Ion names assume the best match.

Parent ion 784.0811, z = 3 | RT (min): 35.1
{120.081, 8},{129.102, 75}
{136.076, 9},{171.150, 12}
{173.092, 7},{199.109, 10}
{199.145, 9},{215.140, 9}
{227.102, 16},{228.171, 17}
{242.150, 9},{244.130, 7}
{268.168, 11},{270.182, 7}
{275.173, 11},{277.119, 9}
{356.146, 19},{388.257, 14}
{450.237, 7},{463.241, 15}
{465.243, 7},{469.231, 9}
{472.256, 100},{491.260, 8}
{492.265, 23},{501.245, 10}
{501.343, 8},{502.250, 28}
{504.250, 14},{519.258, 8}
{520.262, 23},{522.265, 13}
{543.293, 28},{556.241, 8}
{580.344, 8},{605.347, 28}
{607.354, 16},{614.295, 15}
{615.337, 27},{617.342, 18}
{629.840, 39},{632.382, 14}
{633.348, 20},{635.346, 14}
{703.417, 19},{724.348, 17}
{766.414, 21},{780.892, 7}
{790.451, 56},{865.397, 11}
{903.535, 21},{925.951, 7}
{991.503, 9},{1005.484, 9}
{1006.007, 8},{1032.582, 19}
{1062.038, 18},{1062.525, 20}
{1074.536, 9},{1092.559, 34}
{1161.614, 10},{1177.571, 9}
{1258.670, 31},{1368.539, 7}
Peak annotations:
129.10: y1-H2O
790.45: y7
629.84: y11^2+
1092.56: b9
1258.67: y11
903.54: y8
1032.58: y9
356.15: internal PEE
703.42: y6
1062.04: y18^2+
228.17: b2
724.35: b12^2+
388.26: y3
632.38: y5
275.17: y2
1161.61: y10
1074.54: b9-H2O
469.23: internal PEEI
136.08: imm Y
991.50: b8
1005.48: y17^2+
501.34: y4
780.89: b13^2+
Putative peptide: VKIDDKEYTPEEISAMILQK - near certain
Modifications: none
Mass error: +3.3 ppm
Bonds covered: 13 of 19
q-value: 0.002
Order not fixed by the main ion series: V1-K2, D4-Y8, Q19-K20

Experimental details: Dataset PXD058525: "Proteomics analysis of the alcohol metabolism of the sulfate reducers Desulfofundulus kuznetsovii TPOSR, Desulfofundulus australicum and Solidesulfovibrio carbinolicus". The sample: organism: Desulfofundulus kuznetsovii; strain: TPOSR; material: cells; genotype: wild type; treatment: electron donor: lactate (control); dose: 20 mM; time: mid-exponential phase; setting: 55 °C. Peptides were produced with trypsin as the protease. Precursors were fragmented using HCD; instrument: Orbitrap Exploris 480.